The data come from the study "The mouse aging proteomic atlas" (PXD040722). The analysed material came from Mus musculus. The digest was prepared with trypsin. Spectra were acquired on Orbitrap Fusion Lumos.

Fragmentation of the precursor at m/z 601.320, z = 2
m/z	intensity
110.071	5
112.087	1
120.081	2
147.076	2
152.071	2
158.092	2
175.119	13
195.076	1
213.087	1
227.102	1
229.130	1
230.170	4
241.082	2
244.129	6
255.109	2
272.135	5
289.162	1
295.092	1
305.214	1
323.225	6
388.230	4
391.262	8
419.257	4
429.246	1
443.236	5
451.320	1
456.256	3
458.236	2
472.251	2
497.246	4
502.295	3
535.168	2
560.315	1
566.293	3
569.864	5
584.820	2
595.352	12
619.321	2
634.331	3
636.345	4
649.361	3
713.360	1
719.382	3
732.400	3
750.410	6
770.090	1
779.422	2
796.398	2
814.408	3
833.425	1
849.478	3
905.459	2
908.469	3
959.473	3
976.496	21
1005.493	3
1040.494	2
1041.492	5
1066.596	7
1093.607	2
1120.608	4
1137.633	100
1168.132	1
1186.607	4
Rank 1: (+304.21)-NM(+15.99)FTVNR
Assignment confidence: firm, 99%
Other possibilities: none
PTMs: a TMTpro tag on the N-terminus and oxidation on M2
Elemental formula: C45[13C]7H85N13[15N]2O15S
Share of listed intensity explained: 24%
Bond coverage: 6 of 6
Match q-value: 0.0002
Organism: Mus musculus
Precursor neutral mass: 1200.625 Da
Assignments:
112.087,immonium R-NH3
120.081,immonium F
158.092,y1-NH3
175.119,y1
272.135,y2-NH3
289.162,y2
305.214,whole tag
388.230,y3
391.262,a1
419.257,b1
472.251,y4-NH3
502.295,b2-CH4SO
566.293,b2
619.321,y5-NH3
636.345,y5
649.361,b3-CH4SO
713.360,b3
719.382,y6-CH4SO
750.410,b4-CH4SO
796.398,b4-H2O
814.408,b4
849.478,b5-CH4SO